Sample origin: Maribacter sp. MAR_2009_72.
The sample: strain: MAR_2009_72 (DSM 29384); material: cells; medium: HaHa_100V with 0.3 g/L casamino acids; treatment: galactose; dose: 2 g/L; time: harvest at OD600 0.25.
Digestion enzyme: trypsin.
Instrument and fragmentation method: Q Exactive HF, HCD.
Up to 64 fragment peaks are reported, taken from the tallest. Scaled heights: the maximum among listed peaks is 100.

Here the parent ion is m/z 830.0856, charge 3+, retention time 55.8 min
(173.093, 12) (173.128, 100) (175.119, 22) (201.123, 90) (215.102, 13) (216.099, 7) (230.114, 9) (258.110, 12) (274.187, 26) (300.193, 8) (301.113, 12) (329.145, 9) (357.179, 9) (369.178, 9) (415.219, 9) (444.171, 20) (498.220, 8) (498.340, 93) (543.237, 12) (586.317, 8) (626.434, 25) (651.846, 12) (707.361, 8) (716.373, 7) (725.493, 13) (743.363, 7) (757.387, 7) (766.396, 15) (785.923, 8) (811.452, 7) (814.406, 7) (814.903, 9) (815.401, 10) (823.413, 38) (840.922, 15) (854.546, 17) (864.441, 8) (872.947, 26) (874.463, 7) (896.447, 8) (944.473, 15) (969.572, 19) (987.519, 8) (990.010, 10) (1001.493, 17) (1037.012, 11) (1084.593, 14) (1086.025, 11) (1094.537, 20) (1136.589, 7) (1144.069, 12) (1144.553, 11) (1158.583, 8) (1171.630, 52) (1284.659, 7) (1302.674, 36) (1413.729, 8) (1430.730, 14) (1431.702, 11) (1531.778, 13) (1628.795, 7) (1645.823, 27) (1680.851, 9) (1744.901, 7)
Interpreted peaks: 173.093 = b2; 175.119 = y1; 274.187 = y2; 329.145 = b4-H2O; 743.363 = y6-H2O; 840.922 = y13++; 864.441 = b15++; 874.463 = y7; 896.447 = y14-NH3++; 990.010 = y16++; 1136.589 = y9; 1158.583 = y19++; 1680.851 = y13
Sequence: TASSYGLQPYHFYVIEDKDVR
How sure: moderate, 80%
Alternative assignments: another sequence or form, very weak, 20%